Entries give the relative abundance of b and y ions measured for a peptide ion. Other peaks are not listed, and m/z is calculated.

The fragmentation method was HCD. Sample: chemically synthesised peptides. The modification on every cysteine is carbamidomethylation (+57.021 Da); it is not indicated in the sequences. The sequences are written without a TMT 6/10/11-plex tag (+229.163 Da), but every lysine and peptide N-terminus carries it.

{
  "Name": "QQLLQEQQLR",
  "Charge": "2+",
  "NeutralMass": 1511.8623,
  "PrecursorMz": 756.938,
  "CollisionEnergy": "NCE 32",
  "peak_list": [[175.119, 83, "y1"], [288.203, 14, "y2"], [358.229, 100, "b1"], [416.262, 12, "y3"], [486.287, 91, "b2"], [544.320, 63, "y4"], [599.371, 89, "b3"], [673.363, 20, "y5"], [712.456, 93, "b4"], [801.421, 37, "y6"], [840.514, 66, "b5"], [914.505, 50, "y7"], [969.557, 59, "b6"], [1027.589, 46, "y8"], [1097.615, 28, "b7"], [1155.648, 66, "y9"], [1225.674, 23, "b8"], [1338.758, 25, "b9"]]
}

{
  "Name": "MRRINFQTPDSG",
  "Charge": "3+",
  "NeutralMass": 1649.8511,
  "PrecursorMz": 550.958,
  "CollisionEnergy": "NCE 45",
  "peak_list": [[163.071, 89, "y2"], [259.160, 16, "b2²⁺"], [278.098, 3, "y3"], [337.210, 15, "b3²⁺"], [361.211, 20, "b1"], [375.151, 15, "y4"], [393.752, 15, "b4²⁺"], [450.774, 39, "b5²⁺"], [517.312, 13, "b2"], [524.308, 100, "b6²⁺"], [588.337, 54, "b7²⁺"], [638.861, 5, "b8²⁺"], [687.387, 7, "b9²⁺"], [744.901, 13, "b10²⁺"]]
}

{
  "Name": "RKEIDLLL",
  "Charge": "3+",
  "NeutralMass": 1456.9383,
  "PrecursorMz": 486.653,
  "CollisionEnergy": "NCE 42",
  "peak_list": [[132.102, 7, "y1"], [245.186, 2, "y2"], [386.271, 1, "b1"], [436.790, 7, "b3²⁺"], [493.332, 4, "b4²⁺"], [550.845, 100, "b5²⁺"], [607.387, 6, "b6²⁺"]]
}

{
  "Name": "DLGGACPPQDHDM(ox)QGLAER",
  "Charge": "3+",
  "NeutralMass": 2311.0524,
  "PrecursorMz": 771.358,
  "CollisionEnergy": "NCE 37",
  "peak_list": [[175.119, 17, "y1"], [304.162, 5, "y2"], [345.197, 16, "b1"], [375.199, 8, "y3"], [458.281, 9, "b2"], [488.283, 3, "y4"], [515.303, 9, "b3"], [536.746, 9, "y9²⁺"], [545.304, 11, "y5"], [572.324, 32, "b4"], [594.259, 4, "y10²⁺"], [643.361, 68, "b5"], [673.363, 9, "y6"], [689.325, 6, "b11²⁺"], [706.815, 9, "y12²⁺"], [746.838, 18, "b12²⁺"], [755.341, 16, "y13²⁺"], [803.392, 100, "b6"], [820.398, 9, "y7"], [884.385, 2, "b14²⁺"], [912.896, 4, "b15²⁺"], [935.425, 6, "y8"], [1072.484, 4, "y9"], [1125.556, 3, "b9"], [1187.511, 4, "y10"], [1240.583, 7, "b10"], [1412.622, 4, "y12"]]
}

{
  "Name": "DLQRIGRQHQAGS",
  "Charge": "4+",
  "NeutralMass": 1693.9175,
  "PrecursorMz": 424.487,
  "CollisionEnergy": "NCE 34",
  "peak_list": [[106.050, 22, "y1"], [163.071, 10, "y2"], [345.197, 18, "b1"], [356.887, 5, "b7³⁺"], [371.724, 5, "b4²⁺"], [399.574, 5, "b8³⁺"], [445.260, 100, "b9³⁺"], [456.777, 1, "b6²⁺"], [458.281, 4, "b2"], [487.946, 49, "b10³⁺"], [511.625, 14, "b11³⁺"], [530.632, 23, "b12³⁺"], [534.827, 3, "b7²⁺"], [586.340, 1, "b3"], [598.857, 6, "b8²⁺"], [667.386, 3, "b9²⁺"]]
}

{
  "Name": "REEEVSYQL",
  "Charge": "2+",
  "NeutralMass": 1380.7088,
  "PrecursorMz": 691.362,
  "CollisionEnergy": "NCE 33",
  "peak_list": [[132.102, 3, "y1"], [260.160, 12, "y2"], [386.271, 2, "b1"], [387.203, 12, "b4²⁺"], [423.224, 3, "y3"], [436.737, 10, "b5²⁺"], [480.253, 27, "b6²⁺"], [515.314, 2, "b2"], [561.785, 33, "b7²⁺"], [625.814, 100, "b8²⁺"], [644.357, 3, "b3"], [773.399, 7, "b4"], [872.468, 6, "b5"], [959.500, 11, "b6"], [1122.563, 13, "b7"], [1250.621, 2, "b8"]]
}

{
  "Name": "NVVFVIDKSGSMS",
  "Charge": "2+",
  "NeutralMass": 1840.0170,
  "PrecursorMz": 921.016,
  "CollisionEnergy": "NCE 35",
  "peak_list": [[344.213, 80, "b1"], [443.282, 100, "b2"], [542.350, 86, "b3"], [687.431, 11, "b8²⁺"], [689.418, 65, "b4"], [730.948, 10, "b9²⁺"], [759.458, 11, "b10²⁺"], [788.487, 46, "b5"], [802.974, 14, "b11²⁺"], [825.434, 60, "y6"], [868.495, 11, "b12²⁺"], [901.571, 13, "b6"], [940.461, 19, "y7"], [1016.598, 26, "b7"], [1053.545, 23, "y8"], [1152.613, 11, "y9"], [1299.682, 18, "y10"], [1398.750, 8, "y11"]]
}

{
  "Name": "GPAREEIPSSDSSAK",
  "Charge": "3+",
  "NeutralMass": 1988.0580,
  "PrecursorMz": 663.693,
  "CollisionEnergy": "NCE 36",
  "peak_list": [[287.192, 9, "b1"], [306.195, 7, "b4²⁺"], [370.716, 9, "b5²⁺"], [376.276, 27, "y1"], [435.238, 81, "b6²⁺"], [447.313, 22, "y2"], [455.282, 5, "b3"], [491.780, 30, "b7²⁺"], [504.264, 31, "y8²⁺"], [534.345, 21, "y3"], [540.306, 10, "b8²⁺"], [560.806, 2, "y9²⁺"], [583.822, 10, "b9²⁺"], [621.377, 72, "y4"], [627.338, 11, "b10²⁺"], [684.852, 100, "b11²⁺"], [728.367, 13, "b12²⁺"], [736.404, 16, "y5"], [740.425, 1, "b5"], [767.899, 1, "y12²⁺"], [771.883, 11, "b13²⁺"], [807.402, 8, "b14²⁺"], [823.436, 20, "y6"], [851.944, 11, "y14²⁺"], [869.468, 21, "b6"], [910.468, 25, "y7"], [982.552, 23, "b7"], [1007.521, 68, "y8"], [1120.605, 12, "y9"], [1166.637, 3, "b9"], [1249.647, 2, "y10"], [1368.696, 7, "b11"], [1378.690, 3, "y11"], [1455.728, 1, "b12"], [1542.760, 1, "b13"], [1613.797, 2, "b14"]]
}

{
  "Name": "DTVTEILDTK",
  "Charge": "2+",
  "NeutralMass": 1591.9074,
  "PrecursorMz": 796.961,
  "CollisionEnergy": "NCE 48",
  "peak_list": [[345.197, 100, "b1"], [376.276, 28, "y1"], [446.245, 81, "b2"], [477.323, 63, "y2"], [545.313, 37, "b3"], [574.342, 2, "y8²⁺"], [592.350, 10, "y3"], [646.361, 29, "b4"], [705.434, 8, "y4"], [775.404, 46, "b5"], [818.518, 3, "y5"], [888.488, 8, "b6"], [947.561, 2, "y6"], [1001.572, 2, "b7"], [1048.609, 1, "y7"], [1116.599, 3, "b8"]]
}

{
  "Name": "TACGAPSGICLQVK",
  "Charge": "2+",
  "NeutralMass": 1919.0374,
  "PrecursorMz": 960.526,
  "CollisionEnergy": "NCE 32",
  "peak_list": [[331.218, 32, "b1"], [376.276, 94, "y1"], [402.255, 32, "b2"], [475.344, 37, "y2"], [562.286, 24, "b3"], [603.403, 20, "y3"], [615.858, 8, "y9²⁺"], [619.307, 40, "b4"], [690.344, 100, "b5"], [716.487, 14, "y4"], [787.397, 3, "b6"], [876.517, 30, "y5"], [931.451, 17, "b8"], [989.602, 5, "y6"], [1044.535, 23, "b9"], [1046.623, 11, "y7"], [1133.655, 6, "y8"], [1204.565, 14, "b10"], [1230.708, 80, "y9"], [1301.745, 7, "y10"], [1317.649, 9, "b11"], [1358.766, 12, "y11"], [1445.708, 15, "b12"], [1518.797, 8, "y12"], [1544.776, 9, "b13"], [1589.834, 7, "y13"]]
}

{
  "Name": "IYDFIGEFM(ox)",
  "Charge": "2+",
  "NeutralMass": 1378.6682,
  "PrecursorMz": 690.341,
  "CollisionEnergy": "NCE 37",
  "peak_list": [[166.053, 68, "y1"], [313.122, 42, "y2"], [343.254, 19, "b1"], [506.318, 11, "b2"], [621.345, 100, "b3"], [768.413, 72, "b4"], [881.497, 23, "b5"], [938.518, 32, "b6"], [1067.561, 26, "b7"], [1214.630, 1, "b8"]]
}

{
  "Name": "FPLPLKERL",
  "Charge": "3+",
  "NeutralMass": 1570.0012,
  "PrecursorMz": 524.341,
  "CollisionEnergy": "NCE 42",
  "peak_list": [[132.102, 1, "y1"], [288.203, 14, "y2"], [377.239, 100, "b1"], [387.755, 1, "y4²⁺"], [417.246, 3, "y3"], [474.291, 10, "b2"], [492.824, 26, "y6²⁺"], [549.366, 5, "y7²⁺"], [577.889, 8, "b6²⁺"], [587.375, 37, "b3"], [597.892, 47, "y8²⁺"], [642.410, 9, "b7²⁺"], [774.503, 3, "y4"], [797.512, 2, "b5"], [887.588, 2, "y5"], [984.640, 20, "y6"], [1097.724, 3, "y7"], [1194.777, 6, "y8"]]
}

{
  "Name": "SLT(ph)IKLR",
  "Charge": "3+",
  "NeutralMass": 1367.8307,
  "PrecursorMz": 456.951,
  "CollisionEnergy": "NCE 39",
  "peak_list": [[175.119, 64, "y1"], [288.203, 7, "y2"], [317.202, 17, "b1"], [323.234, 8, "y3²⁺"], [379.776, 18, "y4²⁺"], [430.286, 100, "b2"], [645.461, 2, "y3"]]
}